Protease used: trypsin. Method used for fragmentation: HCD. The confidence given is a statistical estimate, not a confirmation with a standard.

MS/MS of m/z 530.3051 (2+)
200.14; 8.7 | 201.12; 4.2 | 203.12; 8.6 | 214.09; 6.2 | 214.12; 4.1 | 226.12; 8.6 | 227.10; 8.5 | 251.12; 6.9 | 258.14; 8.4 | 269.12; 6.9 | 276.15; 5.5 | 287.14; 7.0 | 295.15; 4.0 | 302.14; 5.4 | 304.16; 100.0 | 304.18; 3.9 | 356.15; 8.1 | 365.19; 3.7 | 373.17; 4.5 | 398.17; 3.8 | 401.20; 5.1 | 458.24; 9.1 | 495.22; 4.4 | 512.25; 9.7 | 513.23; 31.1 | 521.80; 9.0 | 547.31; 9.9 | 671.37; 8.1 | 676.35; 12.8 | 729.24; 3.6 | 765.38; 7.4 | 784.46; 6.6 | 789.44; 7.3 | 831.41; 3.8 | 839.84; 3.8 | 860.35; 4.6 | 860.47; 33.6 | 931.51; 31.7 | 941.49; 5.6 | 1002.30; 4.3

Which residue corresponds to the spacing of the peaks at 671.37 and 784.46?
The step is 113.09; leucine or isoleucine (L/I) has residue mass 113.08 and matches it.

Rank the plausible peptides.
KAAIESALEK
Probability correct: 0.99

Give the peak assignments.
ion	m/z
y2+	276.15
y5+	547.31
y6+	676.35
y7+	789.44
y8+	860.47
y9+	931.51
b2+	200.14
b7+	671.37
b8+	784.46
y2-H2O+	258.14
precursor-NH3++	521.80
internal-AIES	401.20

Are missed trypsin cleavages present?
Count: 1. Location: after K1.